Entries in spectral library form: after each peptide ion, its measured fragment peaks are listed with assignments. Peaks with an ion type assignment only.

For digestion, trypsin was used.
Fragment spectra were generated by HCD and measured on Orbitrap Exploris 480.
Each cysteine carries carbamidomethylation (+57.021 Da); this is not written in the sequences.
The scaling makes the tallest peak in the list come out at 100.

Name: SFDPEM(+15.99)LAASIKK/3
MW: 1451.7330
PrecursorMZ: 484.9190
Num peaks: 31
120.081 30 imm. F
129.102 37 y1-H2O
130.086 8 y1-NH3
147.113 12 y1
185.092 8 int. DP-CO
199.108 6 int. PE-CO
207.113 100 a2
213.087 7 int. DP
227.103 10 int. PE
235.108 17 b2
263.103 5 int. FD
275.208 12 y2
277.086 3 int. EM(+15.99)
342.130 8 int. DPE
350.135 7 b3
374.138 12 int. PEM(+15.99)
475.324 8 y4
489.165 7 int. DPEM(+15.99)
520.311 10 y10-CH4SO²⁺
546.360 15 y5
552.310 24 y10²⁺
576.231 3 b5
577.824 5 y11-CH4SO²⁺
609.823 5 y11²⁺
617.397 17 y6
723.264 5 b6
730.482 13 y7
813.518 7 y8-CH4SO
877.517 7 y8
942.564 4 y9-CH4SO
1006.556 5 y9
Estimated probability: 0.99

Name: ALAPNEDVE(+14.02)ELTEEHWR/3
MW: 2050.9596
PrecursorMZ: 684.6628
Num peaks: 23
110.071 17 imm. H
157.133 100 a2
175.119 25 y1
185.128 93 b2
212.103 25 int. PN
256.166 12 b3
341.146 17 int. PNE
359.120 9 int. NED
361.199 15 y2
456.173 29 int. PNED
498.257 19 y3
555.240 15 int. PNEDV
599.608 21 y14³⁺
627.299 19 y4
756.341 25 y5
850.381 12 y13²⁺
857.389 53 y6
898.908 23 y14²⁺
970.474 33 y7
1099.516 30 y8
1242.574 39 y9
1341.643 12 y10
1456.670 10 y11
Estimated probability: 0.85

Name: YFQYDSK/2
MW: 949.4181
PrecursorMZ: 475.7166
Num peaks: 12
120.081 28 imm. F
129.102 21 y1-H2O
130.086 9 y1-NH3
136.076 100 imm. Y
147.113 16 y1
234.145 25 y2
283.144 33 a2
349.171 9 y3
512.234 15 y4
623.267 18 y5-NH3
640.294 11 y5
787.361 16 y6
Estimated probability: 0.99

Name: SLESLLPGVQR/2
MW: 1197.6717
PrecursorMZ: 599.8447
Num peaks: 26
173.128 46 a2
175.119 6 y1
199.072 3 int. ES-H2O
201.123 27 b2
217.082 3 int. ES
243.134 2 int. LE
278.664 3 y5²⁺
303.177 2 y2
312.156 7 b3-H2O
330.166 10 b3
382.208 2 int. PGVQ
383.230 3 y7-NH3²⁺
399.187 10 b4-H2O
417.198 4 b4
459.267 4 y4
502.287 3 a5
512.271 6 b5-H2O
530.282 2 b5
539.293 7 y5-NH3
556.319 100 y5
652.378 2 y6-NH3
669.404 35 y6
782.487 13 y7
869.519 29 y8
980.551 3 y9-H2O
998.562 21 y9
Estimated probability: 0.99